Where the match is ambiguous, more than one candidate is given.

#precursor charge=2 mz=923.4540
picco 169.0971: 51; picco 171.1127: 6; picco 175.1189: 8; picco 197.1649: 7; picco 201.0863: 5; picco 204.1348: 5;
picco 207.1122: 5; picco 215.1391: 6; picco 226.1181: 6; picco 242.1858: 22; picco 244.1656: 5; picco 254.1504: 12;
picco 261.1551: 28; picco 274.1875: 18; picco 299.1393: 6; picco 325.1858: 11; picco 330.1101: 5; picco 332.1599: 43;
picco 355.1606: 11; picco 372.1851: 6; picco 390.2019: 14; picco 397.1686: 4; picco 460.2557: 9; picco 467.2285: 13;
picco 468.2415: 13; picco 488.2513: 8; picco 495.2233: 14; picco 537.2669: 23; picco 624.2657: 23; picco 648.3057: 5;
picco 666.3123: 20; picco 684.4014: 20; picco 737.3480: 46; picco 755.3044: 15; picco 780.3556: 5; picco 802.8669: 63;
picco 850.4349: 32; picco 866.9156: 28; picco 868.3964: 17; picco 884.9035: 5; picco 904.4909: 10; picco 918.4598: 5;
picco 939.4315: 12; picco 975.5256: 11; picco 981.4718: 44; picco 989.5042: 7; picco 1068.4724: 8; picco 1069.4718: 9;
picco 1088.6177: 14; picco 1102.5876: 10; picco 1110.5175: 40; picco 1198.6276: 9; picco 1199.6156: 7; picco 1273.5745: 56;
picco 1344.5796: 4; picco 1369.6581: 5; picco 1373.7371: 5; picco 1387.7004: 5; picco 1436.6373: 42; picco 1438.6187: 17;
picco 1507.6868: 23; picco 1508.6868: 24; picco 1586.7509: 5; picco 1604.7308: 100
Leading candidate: IKPAYYEMLAEFEGGK - 0.99
PTMs: none
Molecular formula: C86H128N18O25S
Backbone bonds with an ion: 14 of 15
Protein match: Large ribosomal subunit protein bL31 (rpmE, P58413)
Protein positions: 50-65
Protein's organism: Aquifex aeolicus
Precursor neutral mass: 1844.893 Da
Order taken from the database: G15-K16
Annotated peaks:
- PA internal, 169.0971
- AE internal, 201.0863
- y2, 204.1348
- b2, 242.1858
- y3, 261.1551
- PAY internal, 332.1599
- y4-H2O, 372.1851
- y4, 390.2019
- KPAY internal, 460.2557
- PAYY internal, 495.2233
- y5, 537.2669
- PAYYE internal, 624.2657
- y6-H2O, 648.3057
- y6, 666.3123
- y7, 737.3480
- PAYYEM internal, 755.3044
- y14^2+, 802.8669
- y8, 850.4349
- y15^2+, 866.9156
- y9, 981.4718
- y10, 1110.5175
- y11, 1273.5745
- y12, 1436.6373
- y13, 1507.6868
- y13 isotope, 1508.6868
- y14, 1604.7308

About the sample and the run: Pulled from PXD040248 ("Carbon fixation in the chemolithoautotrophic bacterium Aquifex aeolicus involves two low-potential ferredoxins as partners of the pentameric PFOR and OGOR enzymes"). The specimen is from Aquifex aeolicus. Conditions of this sample: strain: VF5; material: cells; medium: SME mineral medium with thiosulfate under H2/CO2; time: late exponential phase; extract: total protein extract (5% SDS), S-Trap digestion. The protease here was trypsin. Data were collected with HCD fragmentation on Q Exactive.